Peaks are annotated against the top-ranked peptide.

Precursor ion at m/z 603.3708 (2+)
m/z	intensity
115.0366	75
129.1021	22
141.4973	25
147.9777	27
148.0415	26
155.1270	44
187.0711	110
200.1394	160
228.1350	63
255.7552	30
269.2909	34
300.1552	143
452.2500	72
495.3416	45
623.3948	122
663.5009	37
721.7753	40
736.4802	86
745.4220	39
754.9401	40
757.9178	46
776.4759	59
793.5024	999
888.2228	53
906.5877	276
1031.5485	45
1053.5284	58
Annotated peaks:
mz,ion
155.1270,y1+
495.3416,y4+
623.3948,y5+
736.4802,y6+
793.5024,y7+
906.5877,y8+
187.0711,b2+
300.1552,b3+
776.4759,y7-NH3+
452.2500,b5-H2O+
200.1394,NL-CO internal
228.1350,NL internal
Leading candidate: EGLLGLQNLLK(+8.01) (0.99)
Molecular formula: C48[13C]6H96N12[15N]2O16; Theoretical neutral mass: 1204.7271 Da; Mass error: -0.0 ppm; Matched intensity: 78%; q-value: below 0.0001; Precursor neutral mass: 1204.727 Da

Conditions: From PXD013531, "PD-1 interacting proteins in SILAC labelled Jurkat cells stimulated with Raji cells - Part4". In terms of species, the sample is from Homo sapiens. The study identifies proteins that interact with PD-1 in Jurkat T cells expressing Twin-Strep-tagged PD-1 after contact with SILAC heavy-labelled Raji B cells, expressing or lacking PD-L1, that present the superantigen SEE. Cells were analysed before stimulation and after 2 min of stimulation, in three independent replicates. Experimental condition: strain: Jurkat T cells with heavy-labelled Raji B cells; material: PD-1-OST affinity-purified complexes from cell lysate; extract: Strep-Tactin affinity purification. Proteins were cut into peptides with trypsin. Instrument | Orbitrap Fusion Lumos. Fragments with a clear isotope pattern were recalculated as singly charged ions.